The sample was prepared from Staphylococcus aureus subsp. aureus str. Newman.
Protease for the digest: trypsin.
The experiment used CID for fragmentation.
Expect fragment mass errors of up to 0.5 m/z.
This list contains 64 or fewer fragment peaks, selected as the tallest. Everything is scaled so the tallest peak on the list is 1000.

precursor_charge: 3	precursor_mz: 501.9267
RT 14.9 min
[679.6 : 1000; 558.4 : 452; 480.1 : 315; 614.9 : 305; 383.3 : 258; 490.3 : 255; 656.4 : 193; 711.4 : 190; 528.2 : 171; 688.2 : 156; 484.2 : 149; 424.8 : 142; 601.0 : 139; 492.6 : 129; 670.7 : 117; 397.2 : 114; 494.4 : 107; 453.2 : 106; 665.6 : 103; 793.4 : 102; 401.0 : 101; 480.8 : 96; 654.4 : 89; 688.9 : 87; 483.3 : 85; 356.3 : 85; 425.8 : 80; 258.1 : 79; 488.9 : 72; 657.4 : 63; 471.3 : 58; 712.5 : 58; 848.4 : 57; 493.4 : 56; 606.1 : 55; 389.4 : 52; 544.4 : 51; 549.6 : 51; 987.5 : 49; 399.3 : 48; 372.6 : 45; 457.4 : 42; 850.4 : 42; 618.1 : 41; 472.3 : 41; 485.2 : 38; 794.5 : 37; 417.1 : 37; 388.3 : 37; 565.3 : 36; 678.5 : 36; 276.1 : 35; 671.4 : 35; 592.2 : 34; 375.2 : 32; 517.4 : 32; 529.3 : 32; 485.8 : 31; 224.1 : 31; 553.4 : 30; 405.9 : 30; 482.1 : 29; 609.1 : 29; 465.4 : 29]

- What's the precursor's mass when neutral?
  1502.758 Da, which is the difference m/z − 1.00728 multiplied by 3.

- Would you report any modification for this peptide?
  Negative.

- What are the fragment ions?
  276.1 [y2] | 356.3 [y6²⁺] | 389.4 [y3] | 397.2 [b6²⁺] | 399.3 [b3] | 424.8 [y7²⁺] | 453.2 [b11³⁺] | 488.9 [y8²⁺] | 494.4 [b8²⁺] | 517.4 [y4] | 528.2 [b4] | 529.3 [b4 iso1] | 553.4 [y9²⁺] | 558.4 [b9²⁺] | 614.9 [b10²⁺] | 618.1 [y10²⁺] | 654.4 [y5] | 656.4 [b5] | 657.4 [b5 iso1] | 679.6 [b11²⁺] | 711.4 [y6] | 712.5 [y6 iso1] | 793.4 [b6] | 794.5 [b6 iso1] | 848.4 [y7] | 850.4 [b7] | 987.5 [b8]

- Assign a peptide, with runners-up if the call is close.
  LREEQHGHQIEK
Estimated probability: 0.99

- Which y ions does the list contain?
  y2, y3, y4, y5, y6, y7, y8, y9 and y10.

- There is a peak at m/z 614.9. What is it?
  Peak at m/z 614.9, assigned b10²⁺: the first 10 residues (LREEQHGHQI), charge 2+.

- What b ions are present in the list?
  b3, b4, b5, b6, b7, b8, b9, b10 and b11.

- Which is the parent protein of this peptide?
  Ketol-acid reductoisomerase (NADP(+)) (ilvC, A6QIQ2), residues 304 to 315.